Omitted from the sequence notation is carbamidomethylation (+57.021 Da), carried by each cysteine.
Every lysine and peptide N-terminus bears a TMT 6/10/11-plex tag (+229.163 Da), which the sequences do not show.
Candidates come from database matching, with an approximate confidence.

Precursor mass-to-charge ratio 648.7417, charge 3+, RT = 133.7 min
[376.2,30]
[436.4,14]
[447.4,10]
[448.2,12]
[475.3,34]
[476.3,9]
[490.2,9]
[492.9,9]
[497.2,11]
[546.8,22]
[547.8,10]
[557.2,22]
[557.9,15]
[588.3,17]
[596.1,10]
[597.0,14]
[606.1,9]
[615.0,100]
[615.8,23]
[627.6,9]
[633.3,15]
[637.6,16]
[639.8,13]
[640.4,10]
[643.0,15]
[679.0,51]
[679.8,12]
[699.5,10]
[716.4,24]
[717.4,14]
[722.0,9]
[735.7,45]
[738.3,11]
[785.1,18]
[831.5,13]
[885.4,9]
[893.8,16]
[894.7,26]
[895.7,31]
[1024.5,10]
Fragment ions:
ion	m/z
y1 +K	376.2
y2 +V	475.3
y3 +I	588.3
y4 +Q	716.4
y5 +D	831.5
b4^2+	436.4
b5^2+ +L	492.9
b6^2+ +E	557.2
b7^2+ +D	615.0
b8^2+ +Q	679.0
b9^2+ +I	735.7
b10^2+ +V	785.1
precursor-H2O^3+	643.0
y2 isotope	476.3
y4 isotope	717.4
Call: KLGNLEDQIVK
Certainty: secure, 99%
Share of listed intensity explained: 55%
Bonds covered: 7 of 10
Protein: Myosin, heavy chain 15 (Myh15, E9Q264)
Order not shown by the fragments: K1-N4

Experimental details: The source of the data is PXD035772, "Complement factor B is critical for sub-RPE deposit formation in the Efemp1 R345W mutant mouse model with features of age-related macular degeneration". Organism: Mus musculus. Peptides were generated by digestion with trypsin. MS2 spectra: CID, acquired on Orbitrap Fusion Lumos. Expect fragment mass errors of up to 0.5 m/z.